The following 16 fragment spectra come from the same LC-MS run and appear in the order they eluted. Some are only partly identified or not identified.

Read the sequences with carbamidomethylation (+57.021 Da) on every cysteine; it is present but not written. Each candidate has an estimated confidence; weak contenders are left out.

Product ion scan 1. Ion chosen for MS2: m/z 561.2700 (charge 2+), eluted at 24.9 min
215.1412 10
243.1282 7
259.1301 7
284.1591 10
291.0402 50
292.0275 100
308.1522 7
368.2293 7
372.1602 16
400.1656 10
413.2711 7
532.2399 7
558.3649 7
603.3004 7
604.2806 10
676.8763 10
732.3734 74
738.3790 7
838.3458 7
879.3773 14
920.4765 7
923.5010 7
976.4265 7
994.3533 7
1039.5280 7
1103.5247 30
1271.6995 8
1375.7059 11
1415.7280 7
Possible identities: unknown

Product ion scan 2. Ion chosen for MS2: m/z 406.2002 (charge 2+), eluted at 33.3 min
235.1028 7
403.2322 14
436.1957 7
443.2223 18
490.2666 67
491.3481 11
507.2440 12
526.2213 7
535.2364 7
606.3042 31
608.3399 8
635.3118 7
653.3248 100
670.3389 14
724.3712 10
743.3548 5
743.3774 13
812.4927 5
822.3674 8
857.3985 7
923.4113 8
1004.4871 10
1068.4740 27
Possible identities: {"SAYSLDR": 0.90}
Intensity explained: 49%
Bonds covered: 4 of 6
Marked peaks: y3 at 403.2322, y4 at 490.2666, y5 at 653.3248, y6 at 724.3712, y5-H2O at 635.3118

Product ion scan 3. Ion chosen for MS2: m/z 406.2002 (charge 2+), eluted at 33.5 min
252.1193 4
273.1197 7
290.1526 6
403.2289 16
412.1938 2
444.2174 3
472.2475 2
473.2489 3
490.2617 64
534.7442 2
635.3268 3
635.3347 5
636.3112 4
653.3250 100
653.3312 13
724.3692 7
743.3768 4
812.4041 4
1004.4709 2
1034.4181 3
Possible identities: {"SAYSLDR": 0.95}
Intensity explained: 80%
Bonds covered: 4 of 6
Marked peaks: y3 at 403.2289, y4 at 490.2617, y5 at 653.3250, y6 at 724.3692, y2-NH3 at 273.1197, y4-H2O at 472.2475, y5-H2O at 635.3268, y5-NH3 at 636.3112

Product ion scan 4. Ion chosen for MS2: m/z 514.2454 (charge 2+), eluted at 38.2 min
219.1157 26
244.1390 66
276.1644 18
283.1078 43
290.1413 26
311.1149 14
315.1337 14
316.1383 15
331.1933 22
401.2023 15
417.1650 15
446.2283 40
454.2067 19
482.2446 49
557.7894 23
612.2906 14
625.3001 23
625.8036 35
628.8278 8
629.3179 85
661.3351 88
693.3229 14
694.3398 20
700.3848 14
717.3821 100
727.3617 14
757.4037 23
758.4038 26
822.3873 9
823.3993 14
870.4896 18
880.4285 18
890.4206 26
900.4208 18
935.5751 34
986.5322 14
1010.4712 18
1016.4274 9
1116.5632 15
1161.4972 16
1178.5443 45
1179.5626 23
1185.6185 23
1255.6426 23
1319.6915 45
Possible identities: {"M(+15.99)YGTIDSPK": 0.65}
Marked peaks: y3 at 331.1933, y4 at 446.2283, y7 at 717.3821, y8 at 880.4285, a2 at 283.1078, parent-CH4SO^2+ at 482.2446

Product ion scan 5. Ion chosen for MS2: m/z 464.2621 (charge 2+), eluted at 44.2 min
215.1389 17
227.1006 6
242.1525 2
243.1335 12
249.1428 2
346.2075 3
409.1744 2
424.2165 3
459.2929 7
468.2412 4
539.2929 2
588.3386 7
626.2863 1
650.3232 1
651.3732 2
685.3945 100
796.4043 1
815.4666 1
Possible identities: {"LEPELQAK": 0.85}
Intensity explained: 89%
Bonds covered: 4 of 7
Marked peaks: y3 at 346.2075, y4 at 459.2929, y5 at 588.3386, y6 at 685.3945, b2 at 243.1335, y7-H2O at 796.4043, a2 at 215.1389, int EP at 227.1006, int LQ at 242.1525

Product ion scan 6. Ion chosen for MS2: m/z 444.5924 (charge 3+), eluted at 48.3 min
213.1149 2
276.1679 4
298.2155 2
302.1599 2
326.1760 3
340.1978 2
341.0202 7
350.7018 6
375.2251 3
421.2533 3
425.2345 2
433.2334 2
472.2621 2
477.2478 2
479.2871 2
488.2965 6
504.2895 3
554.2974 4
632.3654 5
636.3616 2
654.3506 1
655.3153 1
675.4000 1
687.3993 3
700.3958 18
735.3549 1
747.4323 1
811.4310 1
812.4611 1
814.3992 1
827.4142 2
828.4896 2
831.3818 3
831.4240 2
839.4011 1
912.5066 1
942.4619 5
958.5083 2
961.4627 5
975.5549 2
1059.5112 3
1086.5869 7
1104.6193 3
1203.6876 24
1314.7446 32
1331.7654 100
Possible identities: {"KVEFKPDIVEK": 0.65}
Marked peaks: y3 at 375.2251, y6 at 700.3958, y6^2+ at 350.7018, y7 at 828.4896, y8 at 975.5549, y9 at 1104.6193, y10 at 1203.6876, b4 at 504.2895, b5 at 632.3654, b8^2+ at 479.2871, y8-NH3 at 958.5083, y9-H2O at 1086.5869, b7-NH3 at 827.4142, parent at 1331.7654

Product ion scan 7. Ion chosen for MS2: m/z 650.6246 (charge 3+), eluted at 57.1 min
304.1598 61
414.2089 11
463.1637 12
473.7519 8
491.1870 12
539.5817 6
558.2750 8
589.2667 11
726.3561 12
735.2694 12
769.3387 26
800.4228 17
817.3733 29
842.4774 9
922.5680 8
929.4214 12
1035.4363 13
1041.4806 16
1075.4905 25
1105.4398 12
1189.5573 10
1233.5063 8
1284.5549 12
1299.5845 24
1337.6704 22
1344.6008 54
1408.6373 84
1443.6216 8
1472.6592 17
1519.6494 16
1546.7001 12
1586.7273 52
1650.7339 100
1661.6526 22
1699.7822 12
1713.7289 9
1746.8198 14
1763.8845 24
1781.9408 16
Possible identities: no reliable match

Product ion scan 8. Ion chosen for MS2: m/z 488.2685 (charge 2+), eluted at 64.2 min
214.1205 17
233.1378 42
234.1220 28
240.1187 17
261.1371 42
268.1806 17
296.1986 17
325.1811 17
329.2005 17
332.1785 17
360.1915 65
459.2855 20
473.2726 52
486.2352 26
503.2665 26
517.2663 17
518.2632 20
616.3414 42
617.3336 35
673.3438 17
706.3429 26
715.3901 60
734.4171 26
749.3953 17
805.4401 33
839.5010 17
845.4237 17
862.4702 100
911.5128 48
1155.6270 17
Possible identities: unknown

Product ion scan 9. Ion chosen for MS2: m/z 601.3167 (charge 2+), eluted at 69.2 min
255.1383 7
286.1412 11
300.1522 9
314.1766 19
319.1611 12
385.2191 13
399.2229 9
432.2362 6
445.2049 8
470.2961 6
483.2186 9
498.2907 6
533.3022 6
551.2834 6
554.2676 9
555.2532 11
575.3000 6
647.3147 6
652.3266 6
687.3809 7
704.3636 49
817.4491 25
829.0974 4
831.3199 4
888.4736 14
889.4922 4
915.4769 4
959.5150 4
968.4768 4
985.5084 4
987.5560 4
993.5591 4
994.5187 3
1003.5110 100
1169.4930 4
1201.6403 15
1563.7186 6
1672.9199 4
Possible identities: no reliable match

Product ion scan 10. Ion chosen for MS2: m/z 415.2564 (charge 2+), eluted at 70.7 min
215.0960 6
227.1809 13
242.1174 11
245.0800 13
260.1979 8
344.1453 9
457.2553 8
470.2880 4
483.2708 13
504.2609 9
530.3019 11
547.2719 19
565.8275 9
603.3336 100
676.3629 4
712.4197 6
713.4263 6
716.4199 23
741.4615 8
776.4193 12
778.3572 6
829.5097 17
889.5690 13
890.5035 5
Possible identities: {"IIVDELK": 0.90}
Intensity explained: 45%
Bonds covered: 4 of 6
Marked peaks: y2 at 260.1979, y4 at 504.2609, y5 at 603.3336, y6 at 716.4199, int VDE at 344.1453

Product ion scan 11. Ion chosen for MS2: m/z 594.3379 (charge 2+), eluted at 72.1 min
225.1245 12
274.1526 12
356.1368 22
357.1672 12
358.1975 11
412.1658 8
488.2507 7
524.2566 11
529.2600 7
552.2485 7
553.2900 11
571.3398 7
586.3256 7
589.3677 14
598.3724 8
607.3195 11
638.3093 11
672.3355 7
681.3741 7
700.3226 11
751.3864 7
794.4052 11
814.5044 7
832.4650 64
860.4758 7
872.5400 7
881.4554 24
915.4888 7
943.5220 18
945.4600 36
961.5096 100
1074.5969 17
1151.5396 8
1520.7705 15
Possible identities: {"IIEENTLISR": 0.80}
Marked peaks: y5 at 589.3677, y7 at 832.4650, y8 at 961.5096, y9 at 1074.5969

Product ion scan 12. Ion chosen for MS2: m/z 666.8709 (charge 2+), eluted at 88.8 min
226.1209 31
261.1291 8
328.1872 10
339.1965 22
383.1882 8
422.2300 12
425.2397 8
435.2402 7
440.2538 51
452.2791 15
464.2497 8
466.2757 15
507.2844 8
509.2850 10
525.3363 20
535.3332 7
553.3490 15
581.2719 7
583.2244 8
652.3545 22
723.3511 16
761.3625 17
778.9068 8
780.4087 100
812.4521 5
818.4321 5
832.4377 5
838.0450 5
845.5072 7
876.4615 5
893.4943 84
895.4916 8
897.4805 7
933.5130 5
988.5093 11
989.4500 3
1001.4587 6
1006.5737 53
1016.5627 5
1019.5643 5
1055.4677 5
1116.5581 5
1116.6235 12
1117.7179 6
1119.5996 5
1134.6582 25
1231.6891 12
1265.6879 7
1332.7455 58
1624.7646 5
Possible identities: none found

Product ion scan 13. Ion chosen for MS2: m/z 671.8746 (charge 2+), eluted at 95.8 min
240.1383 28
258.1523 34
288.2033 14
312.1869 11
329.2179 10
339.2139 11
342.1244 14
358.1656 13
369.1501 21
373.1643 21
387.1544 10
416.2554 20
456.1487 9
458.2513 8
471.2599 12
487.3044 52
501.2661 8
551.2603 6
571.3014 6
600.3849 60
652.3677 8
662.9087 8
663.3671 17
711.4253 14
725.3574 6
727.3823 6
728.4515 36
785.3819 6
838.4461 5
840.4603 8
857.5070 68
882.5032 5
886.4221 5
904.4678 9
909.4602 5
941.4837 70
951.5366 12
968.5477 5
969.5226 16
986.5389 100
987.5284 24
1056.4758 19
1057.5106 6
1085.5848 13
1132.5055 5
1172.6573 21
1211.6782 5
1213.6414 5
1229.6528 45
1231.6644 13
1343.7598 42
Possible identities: none found

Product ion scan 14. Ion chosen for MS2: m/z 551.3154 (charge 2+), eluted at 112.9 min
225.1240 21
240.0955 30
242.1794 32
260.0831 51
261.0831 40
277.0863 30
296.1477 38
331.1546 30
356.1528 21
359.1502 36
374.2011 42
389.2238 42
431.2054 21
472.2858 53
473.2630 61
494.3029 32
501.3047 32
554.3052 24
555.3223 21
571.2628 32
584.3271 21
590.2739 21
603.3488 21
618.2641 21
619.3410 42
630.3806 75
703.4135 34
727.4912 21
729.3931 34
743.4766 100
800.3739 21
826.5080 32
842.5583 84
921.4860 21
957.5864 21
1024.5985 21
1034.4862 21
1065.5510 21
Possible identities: {"SGDVIEQLLK": 0.60}
Marked peaks: y5 at 630.3806, y6 at 743.4766, b3 at 260.0831, b4 at 359.1502

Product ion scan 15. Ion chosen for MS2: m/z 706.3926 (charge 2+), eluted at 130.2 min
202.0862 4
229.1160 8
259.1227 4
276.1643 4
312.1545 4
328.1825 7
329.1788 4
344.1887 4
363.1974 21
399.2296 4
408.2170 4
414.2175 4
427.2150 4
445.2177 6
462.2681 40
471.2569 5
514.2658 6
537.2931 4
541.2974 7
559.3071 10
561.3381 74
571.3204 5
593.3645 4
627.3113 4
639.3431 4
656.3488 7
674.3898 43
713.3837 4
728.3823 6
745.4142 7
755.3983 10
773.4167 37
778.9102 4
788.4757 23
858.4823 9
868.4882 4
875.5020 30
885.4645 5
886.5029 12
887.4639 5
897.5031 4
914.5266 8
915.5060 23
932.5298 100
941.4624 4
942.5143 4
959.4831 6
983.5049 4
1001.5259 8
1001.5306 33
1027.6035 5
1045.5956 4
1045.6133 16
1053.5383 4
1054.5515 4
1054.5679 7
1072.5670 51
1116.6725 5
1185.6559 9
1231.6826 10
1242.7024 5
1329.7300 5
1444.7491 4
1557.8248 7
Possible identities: no confident match
Part of the spectrum fits: KTESIDVLDALGSNIVVSTR, 3+, precursor 706.39. Ions: y2 at 276.1643, y3 at 363.1974, y4 at 462.2681, b5 at 559.3071, y5 at 561.3381, y10 at 1045.5956

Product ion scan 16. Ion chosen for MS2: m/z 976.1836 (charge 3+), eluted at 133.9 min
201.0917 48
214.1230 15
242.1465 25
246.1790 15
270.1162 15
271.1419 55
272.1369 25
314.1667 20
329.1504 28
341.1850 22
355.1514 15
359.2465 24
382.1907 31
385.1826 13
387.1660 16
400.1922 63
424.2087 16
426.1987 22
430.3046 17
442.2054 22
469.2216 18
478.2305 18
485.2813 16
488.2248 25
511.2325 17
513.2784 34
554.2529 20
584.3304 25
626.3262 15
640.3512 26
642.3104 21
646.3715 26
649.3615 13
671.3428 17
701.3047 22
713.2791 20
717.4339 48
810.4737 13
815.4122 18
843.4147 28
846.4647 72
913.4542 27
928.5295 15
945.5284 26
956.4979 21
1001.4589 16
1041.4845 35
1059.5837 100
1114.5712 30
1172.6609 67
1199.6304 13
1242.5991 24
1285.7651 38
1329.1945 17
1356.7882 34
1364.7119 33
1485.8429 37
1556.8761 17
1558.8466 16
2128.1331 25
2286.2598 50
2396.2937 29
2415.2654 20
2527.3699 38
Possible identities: {"AQAELQSAGDEAAKAEALINVEASEAIVK": 0.90}
Intensity explained: 44%
Bonds covered: 16 of 28
Marked peaks: y2 at 246.1790, y4 at 430.3046, y6 at 646.3715, y7 at 717.4339, y8 at 846.4647, y9 at 945.5284, y10 at 1059.5837, y11 at 1172.6609, y12 at 1285.7651, y13 at 1356.7882, y14 at 1485.8429, y15 at 1556.8761, y21 at 2128.1331, y25 at 2527.3699, b3 at 271.1419, b4 at 400.1922, b5 at 513.2784, y24-H2O at 2396.2937, int QAE at 329.1504

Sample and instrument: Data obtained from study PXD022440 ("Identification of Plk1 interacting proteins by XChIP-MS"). Taxon: Xenopus laevis. The study asks which chromatin-bound and nuclear proteins interact with Polo-like kinase 1 during unperturbed DNA replication in Xenopus egg extracts. Sperm nuclei replicated in extract for 15 or 60 minutes were cross-linked, their chromatin was sheared, and it was immunoprecipitated with anti-Plk1 or pre-immune control serum before shotgun proteomics. Sample details: material: chromatin immunoprecipitate from sperm nuclei replicated in egg extract; extract: formaldehyde cross-linked chromatin immunoprecipitation, in-gel tryptic digest. The proteins had been digested by trypsin. Which instrument? TripleTOF 4600.